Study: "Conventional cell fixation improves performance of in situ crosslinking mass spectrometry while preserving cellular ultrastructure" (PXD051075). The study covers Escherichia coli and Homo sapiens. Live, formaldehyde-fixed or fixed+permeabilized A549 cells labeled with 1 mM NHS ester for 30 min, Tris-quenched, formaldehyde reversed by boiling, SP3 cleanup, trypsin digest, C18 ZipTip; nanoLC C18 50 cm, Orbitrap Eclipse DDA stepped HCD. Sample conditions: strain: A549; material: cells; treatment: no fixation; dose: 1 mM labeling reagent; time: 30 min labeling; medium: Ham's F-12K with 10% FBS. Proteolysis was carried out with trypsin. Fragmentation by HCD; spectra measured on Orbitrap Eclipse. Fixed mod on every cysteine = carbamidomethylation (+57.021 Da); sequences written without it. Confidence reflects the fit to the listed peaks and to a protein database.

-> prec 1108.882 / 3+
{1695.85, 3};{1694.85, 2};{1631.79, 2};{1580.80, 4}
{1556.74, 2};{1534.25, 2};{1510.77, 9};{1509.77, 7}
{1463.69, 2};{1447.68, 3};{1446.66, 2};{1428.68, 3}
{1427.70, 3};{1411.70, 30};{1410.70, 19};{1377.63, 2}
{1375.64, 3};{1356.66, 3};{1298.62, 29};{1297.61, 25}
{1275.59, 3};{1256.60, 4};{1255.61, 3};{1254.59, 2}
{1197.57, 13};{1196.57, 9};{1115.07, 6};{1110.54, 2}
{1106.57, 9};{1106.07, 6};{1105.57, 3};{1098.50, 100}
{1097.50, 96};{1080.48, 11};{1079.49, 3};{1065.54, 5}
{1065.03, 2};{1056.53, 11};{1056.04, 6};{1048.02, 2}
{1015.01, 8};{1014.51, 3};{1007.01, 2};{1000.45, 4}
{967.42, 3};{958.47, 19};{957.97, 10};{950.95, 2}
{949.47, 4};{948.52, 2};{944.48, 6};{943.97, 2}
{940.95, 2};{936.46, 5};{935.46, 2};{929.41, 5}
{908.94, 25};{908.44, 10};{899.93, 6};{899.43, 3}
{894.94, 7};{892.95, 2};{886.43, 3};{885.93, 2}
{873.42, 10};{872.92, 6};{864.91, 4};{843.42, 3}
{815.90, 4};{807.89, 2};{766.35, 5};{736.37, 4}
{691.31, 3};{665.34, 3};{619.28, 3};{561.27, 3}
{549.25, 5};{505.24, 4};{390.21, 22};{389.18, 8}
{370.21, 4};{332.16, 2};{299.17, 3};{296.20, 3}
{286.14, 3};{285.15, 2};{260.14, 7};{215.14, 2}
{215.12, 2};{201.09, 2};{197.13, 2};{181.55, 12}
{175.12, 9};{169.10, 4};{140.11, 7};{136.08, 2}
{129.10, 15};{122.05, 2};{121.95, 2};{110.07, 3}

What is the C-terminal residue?
It is arginine (R).

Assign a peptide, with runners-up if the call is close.
MKETAENYLGHTAK[+56.0262]NAVITVPAYFNDSQR
Estimated confidence: 90%

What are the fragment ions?
imm H 110.07, imm Y 136.08, internal PA 169.10, y1 175.12, internal VP 197.13, internal AE 201.09, internal IT 215.14, b2 260.14, internal NAV 285.15, internal K[+56.0262]N 299.17, internal PAY 332.16, internal AK[+56.0262]N 370.21, b3 389.18, y3 390.21, y4 505.24, y9++ 549.25, b5 561.27, y5 619.28, y6 766.35, b14++ 815.90, b15++ 872.92, b15++ M+1 873.42, b16-H2O++ 899.43, b16-NH3++ 899.93, b16++ 908.44, y7 929.41, b17++ 957.97, b17++ M+1 958.47, b8 967.42, y8 1000.45, b18++ 1014.51, b19-H2O++ 1056.04, b19-NH3++ 1056.53, b19++ 1065.03, b19++ M+1 1065.54, y9-H2O 1079.49, y9 1097.50, y9 M+1 1098.50, b20-H2O++ 1105.57, b20-H2O++ M+1 1106.07, b20-H2O++ M+2 1106.57, y10 1196.57, y10 M+1 1197.57, y11 1297.61, y11 M+1 1298.62, y12 1410.70, y12 M+1 1411.70, b13 1446.66, y13 1509.77, y13 M+1 1510.77, y14 1580.80, y15 1694.85, y15 M+1 1695.85

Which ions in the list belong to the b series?
b2, b3, b5, b8, b13, b14, b15, b16, b17, b18 and b19.